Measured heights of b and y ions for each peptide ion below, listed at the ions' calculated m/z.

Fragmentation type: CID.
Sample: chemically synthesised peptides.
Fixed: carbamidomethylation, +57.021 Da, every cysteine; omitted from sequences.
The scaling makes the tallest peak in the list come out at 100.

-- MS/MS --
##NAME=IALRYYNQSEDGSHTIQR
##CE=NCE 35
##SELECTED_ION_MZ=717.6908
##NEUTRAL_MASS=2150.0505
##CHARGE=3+
Ion m/z    height     annotation
--------------------------------
259.158    1          y4^2
298.213    2          b3
303.178    12         y2
309.192    1          b5^2
327.688    21         y5^2
371.204    6          y6^2
390.724    29         b6^2
399.714    51         y7^2
416.262    23         y3
447.745    3          b7^2
454.314    14         b4
457.228    16         y8^2
511.775    10         b8^2
517.309    56         y4
521.749    6          y9^2
555.291    6          b9^2
565.265    15         y10^2
617.377    12         b5
629.295    5          y11^2
654.368    42         y5
677.325    12         b11^2
686.316    17         y12^2
705.836    100        b12^2
741.400    15         y6
749.352    2          b13^2
767.848    4          y13^2
780.440    26         b6
798.422    35         y7
817.882    17         b14^2
849.379    12         y14^2
868.405    22         b15^2
894.483    25         b7
913.449    37         y8
924.947    7          b16^2
927.430    5          y15^2
983.972    14         y16^2
988.977    24         b17^2
1022.542   20         b8
1042.491   23         y9
1109.574   10         b9
1129.523   19         y10
1238.616   14         b10
1257.582   1          y11
1353.643   31         b11
1371.625   1          y12
1410.665   2          b12
1497.697   7          b13
1534.688   1          y13

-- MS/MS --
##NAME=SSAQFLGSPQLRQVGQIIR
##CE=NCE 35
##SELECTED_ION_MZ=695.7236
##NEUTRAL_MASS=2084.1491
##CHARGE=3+
Ion m/z    height     annotation
--------------------------------
246.108    1          b3
265.176    1          y4^2
288.203    1          y2
343.221    1          y6^2
374.167    4          b4
401.287    1          y3
407.251    1          y7^2
485.301    3          y8^2
521.235    8          b5
529.346    1          y4
541.843    1          y9^2
586.367    6          y5
605.873    1          y10^2
634.320    18         b6
636.838    1          b12^2
654.399    21         y11^2
700.868    1          b13^2
726.426    100        y13^2
750.402    5          b14^2
778.373    3          b8
782.968    50         y14^2
813.494    1          y7
842.942    1          b16^2
856.502    49         y15^2
899.484    1          b17^2
920.531    9          y16^2
956.026    5          b18^2
956.050    5          y17^2
969.595    1          y8
999.566    1          y18^2
1003.484   1          b10
1082.679   1          y9
1116.568   1          b11
1394.823   1          y12

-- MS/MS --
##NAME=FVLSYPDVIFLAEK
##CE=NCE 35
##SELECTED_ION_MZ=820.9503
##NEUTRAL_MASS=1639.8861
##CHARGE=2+
Ion m/z    height     annotation
--------------------------------
247.144    4          b2
276.155    1          y2
347.193    3          y3
360.228    4          b3
410.252    1          y7^2
447.260    4          b4
460.277    2          y4
516.292    1          y9^2
597.824    4          y10^2
607.345    5          y5
610.324    12         b5
641.340    1          y11^2
697.882    16         y12^2
707.376    1          b6
720.429    4          y6
747.416    2          y13^2
921.472    1          b8
934.524    2          y8
1031.577   100        y9
1034.556   3          b9
1181.624   1          b10
1194.641   20         y10
1281.672   21         y11
1294.708   1          b11
1365.745   1          b12
1394.757   10         y12
1493.825   1          y13
1494.788   1          b13

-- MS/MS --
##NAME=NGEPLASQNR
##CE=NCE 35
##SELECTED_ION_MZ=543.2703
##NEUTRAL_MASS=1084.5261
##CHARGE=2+
Ion m/z    height     annotation
--------------------------------
172.072    7          b2
175.119    1          y1
288.148    1          y5^2
289.162    2          y2
301.114    37         b3
344.690    1          y6^2
393.217    18         y7^2
398.167    1          b4
417.220    2          y3
457.738    3          y8^2
486.249    2          y9^2
504.252    11         y4
511.251    3          b5
575.290    7          y5
582.288    5          b6
669.320    1          b7
688.374    1          y6
785.426    100        y7
797.379    1          b8
911.422    1          b9
914.469    1          y8
971.490    1          y9

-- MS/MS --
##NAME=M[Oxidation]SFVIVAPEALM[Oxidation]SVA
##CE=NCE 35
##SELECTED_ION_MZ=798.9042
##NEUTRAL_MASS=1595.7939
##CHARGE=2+
Ion m/z    height     annotation
--------------------------------
235.075    1          b2
276.155    1          y3
382.143    3          b3
423.191    4          y4
481.212    9          b4
536.275    5          y5
594.296    18         b5
607.312    5          y6
693.364    83         b6
736.355    13         y7
764.401    75         b7
833.407    79         y8
861.454    1          b8
904.444    100        y9
990.496    3          b9
1003.513   21         y10
1061.534   2          b10
1116.597   16         y11
1174.618   4          b11
1215.665   1          y12
1321.653   2          b12
1362.734   1          y13
1408.685   1          b13
1449.766   1          y14
1507.754   1          b14

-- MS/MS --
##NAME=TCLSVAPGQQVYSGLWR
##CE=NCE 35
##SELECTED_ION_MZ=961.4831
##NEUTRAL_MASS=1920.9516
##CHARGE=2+
Ion m/z    height     annotation
--------------------------------
361.198    3          y2
375.170    3          b3
462.202    1          b4
474.282    1          y3
531.304    3          y4
561.270    2          b5
597.307    1          y10^2
618.336    6          y5
632.307    7          b6
645.833    3          y11^2
681.352    4          y12^2
729.360    1          b7
730.886    1          y13^2
774.402    1          y14^2
781.399    9          y6
786.381    1          b8
830.944    5          y15^2
880.468    3          y7
910.959    1          y16^2
914.440    2          b9
1008.526   5          y8
1042.499   2          b10
1136.585   1          y9
1141.567   4          b11
1193.606   2          y10
1290.659   100        y11
1304.630   3          b12
1361.696   41         y12
1391.662   2          b13
1448.684   1          b14
1460.765   3          y13
1547.797   4          y14
1561.768   2          b15
1660.881   1          y15
1747.847   2          b16

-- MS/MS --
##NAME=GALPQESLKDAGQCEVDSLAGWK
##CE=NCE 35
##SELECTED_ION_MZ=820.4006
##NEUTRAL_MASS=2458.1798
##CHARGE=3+
Ion m/z    height     annotation
--------------------------------
242.150    3          b3
331.187    1          y6^2
333.192    2          y2
339.203    1          b4
388.701    1          y7^2
390.214    9          y3
438.235    1          y8^2
461.251    7          y4
467.261    2          b5
520.275    2          b10^2
574.335    5          y5
582.771    14         y10^2
584.304    7          b12^2
596.304    4          b6
646.801    4          y11^2
648.333    14         b13^2
661.367    13         y6
675.311    12         y12^2
683.336    8          b7
710.830    10         y13^2
728.348    11         b14^2
768.343    9          y14^2
776.394    36         y7
792.870    86         b15^2
796.420    34         b8
832.391    10         y15^2
842.404    14         b16^2
875.462    20         y8
888.933    15         y16^2
899.917    12         b17^2
924.515    4          b9
932.449    14         y17^2
943.433    4          b18^2
996.970    5          y18^2
999.975    5          b19^2
1004.505   18         y9
1035.494   11         b20^2
1039.542   9          b10
1061.000   4          y19^2
1064.005   2          b21^2
1110.579   100        b11
1157.044   6          b22^2
1164.535   18         y10
1167.600   8          b12
1201.586   1          y22^2
1292.594   1          y11
1295.659   6          b13
1349.615   2          y12
1420.653   1          y13
1455.690   1          b14
1535.679   1          y14
1584.732   1          b15
1683.801   1          b16
1798.828   1          b17

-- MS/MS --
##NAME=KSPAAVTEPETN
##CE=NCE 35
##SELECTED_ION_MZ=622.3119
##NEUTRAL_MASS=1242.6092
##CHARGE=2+
Ion m/z    height     annotation
--------------------------------
216.134    4          b2
234.108    11         y2
313.187    1          b3
328.192    5          b7^2
363.151    1          y3
384.224    3          b4
441.240    2          b9^2
455.261    24         b5
460.204    96         y4
505.761    2          b10^2
554.330    65         b6
556.285    31         b11^2
589.246    15         y5
655.377    24         b7
690.294    48         y6
784.420    100        b8
789.362    29         y7
860.400    5          y8
881.473    2          b9
931.437    1          y9
1010.515   28         b10
1028.490   13         y10
1111.563   18         b11
1115.521   1          y11

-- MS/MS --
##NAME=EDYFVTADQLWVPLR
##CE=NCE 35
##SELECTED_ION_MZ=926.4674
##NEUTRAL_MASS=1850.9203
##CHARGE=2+
Ion m/z    height     annotation
--------------------------------
288.203    1          y2
385.256    90         y3
408.140    3          b3
456.277    1          y7^2
484.324    73         y4
549.309    1          y9^2
555.209    3          b4
649.367    1          y11^2
654.277    10         b5
670.404    35         y5
722.901    1          y12^2
755.325    4          b6
783.488    11         y6
804.433    1          y13^2
826.362    7          b7
861.946    1          y14^2
911.546    8          y7
941.389    2          b8
1026.573   21         y8
1069.447   6          b9
1097.610   14         y9
1182.531   21         b10
1198.658   42         y10
1297.726   11         y11
1368.611   58         b11
1444.795   3          y12
1467.679   100        b12
1564.732   1          b13
1607.858   1          y13
1677.816   4          b14

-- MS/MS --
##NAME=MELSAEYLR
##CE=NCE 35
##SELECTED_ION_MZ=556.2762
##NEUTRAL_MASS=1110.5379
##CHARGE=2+
Ion m/z    height     annotation
--------------------------------
175.119    2          y1
261.090    48         b2
288.203    4          y2
326.177    2          y5^2
374.174    21         b3
426.235    4          y7^2
451.266    11         y3
461.206    9          b4
490.756    1          y8^2
532.244    8          b5
580.309    21         y4
651.346    26         y5
661.286    5          b6
738.378    60         y6
824.349    3          b7
851.462    100        y7
937.434    4          b8
980.505    10         y8

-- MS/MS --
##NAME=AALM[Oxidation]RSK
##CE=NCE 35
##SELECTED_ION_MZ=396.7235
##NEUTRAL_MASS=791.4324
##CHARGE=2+
Ion m/z    height     annotation
--------------------------------
143.081    14         b2
147.113    6          y1
234.145    5          y2
256.166    10         b3
269.144    3          y4^2
280.155    1          b5^2
323.671    7          b6^2
325.686    100        y5^2
361.205    55         y6^2
390.246    35         y3
403.201    1          b4
537.281    32         y4
559.302    6          b5
646.334    14         b6
650.365    34         y5
721.403    2          y6

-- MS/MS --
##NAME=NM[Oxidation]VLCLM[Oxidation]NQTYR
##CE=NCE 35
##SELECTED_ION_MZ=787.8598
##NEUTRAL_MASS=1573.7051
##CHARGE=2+
Ion m/z    height     annotation
--------------------------------
262.086    18         b2
338.182    9          y2
361.154    32         b3
439.230    23         y3
471.229    1          y7^2
474.238    20         b4
551.244    3          y8^2
567.289    12         y4
607.786    4          y9^2
634.269    9          b5
657.321    8          y10^2
681.331    31         y5
730.838    15         y11^2
747.353    23         b6
828.367    34         y6
894.388    12         b7
941.451    34         y7
1008.431   6          b8
1101.482   100        y8
1136.490   15         b9
1214.566   65         y9
1237.537   10         b10
1313.634   36         y10
1400.601   8          b11